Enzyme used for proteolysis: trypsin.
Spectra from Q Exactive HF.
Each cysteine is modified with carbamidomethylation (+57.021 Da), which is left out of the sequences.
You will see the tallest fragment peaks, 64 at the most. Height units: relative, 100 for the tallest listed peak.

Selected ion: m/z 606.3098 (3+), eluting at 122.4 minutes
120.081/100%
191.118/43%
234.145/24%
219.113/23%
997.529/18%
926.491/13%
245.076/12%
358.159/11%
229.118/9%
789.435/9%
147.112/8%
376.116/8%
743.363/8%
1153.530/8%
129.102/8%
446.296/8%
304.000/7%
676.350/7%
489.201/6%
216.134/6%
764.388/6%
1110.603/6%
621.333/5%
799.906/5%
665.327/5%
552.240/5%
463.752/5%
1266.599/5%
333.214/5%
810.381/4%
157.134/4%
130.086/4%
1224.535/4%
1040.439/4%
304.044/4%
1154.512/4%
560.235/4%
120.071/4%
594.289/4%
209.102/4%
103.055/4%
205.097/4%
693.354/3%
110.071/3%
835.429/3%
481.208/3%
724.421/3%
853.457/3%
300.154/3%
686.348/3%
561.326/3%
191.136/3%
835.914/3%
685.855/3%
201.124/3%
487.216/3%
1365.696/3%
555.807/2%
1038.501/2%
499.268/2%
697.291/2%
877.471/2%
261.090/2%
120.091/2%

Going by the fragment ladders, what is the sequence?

Neutral precursor mass: 1815.908 Da, from m/z 606.3098 at charge 3+.

Start at 19.018 (water plus a proton) and follow the y series from the C-terminus:
y1 147.112: +128.094 = K
y2 234.145: +87.033 = S
y3 333.214: +99.069 = V
y4 446.296: +113.082 = L/I
y5 561.326: +115.030 = D
y6 676.350: +115.024 = D
y7 789.435: +113.085 = L/I
y8 926.491: +137.056 = H
y9 997.529: +71.038 = A
y10 1110.603: +113.074 = L/I
Intact peptide (MH+) less the final y ion: 706.31 = a gap of unknown composition

Putting the steps together: {706.31}LAHLDDLVSK. This is not a full sequence. L stands for leucine or isoleucine, which have the same mass.

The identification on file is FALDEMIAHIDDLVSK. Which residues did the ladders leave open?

FALDEM weighs 706.300, for the gap of 706.31.
Whole peptide: calculated 1815.908 Da, measured 1815.908.

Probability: 99%
Ion assignments: {"147.112": "y1", "234.145": "y2", "333.214": "y3", "446.296": "y4", "561.326": "y5", "676.350": "y6", "789.435": "y7", "926.491": "y8", "463.752": "y8²⁺", "997.529": "y9", "499.268": "y9²⁺", "1110.603": "y10", "555.807": "y10²⁺", "621.333": "y11²⁺", "685.855": "y12²⁺", "743.363": "y13²⁺", "799.906": "y14²⁺", "835.429": "y15²⁺", "219.113": "b2", "835.914": "b15²⁺", "129.102": "y1-H2O", "130.086": "y1-NH3", "216.134": "y2-H2O", "191.118": "a2", "201.124": "internal LD-CO", "209.102": "internal AH", "229.118": "internal LD", "245.076": "internal DE", "261.090": "internal EM", "300.154": "internal ALD", "358.159": "internal LDE", "376.116": "internal DEM", "489.201": "internal LDEM", "110.071": "immonium H", "120.081": "immonium F"}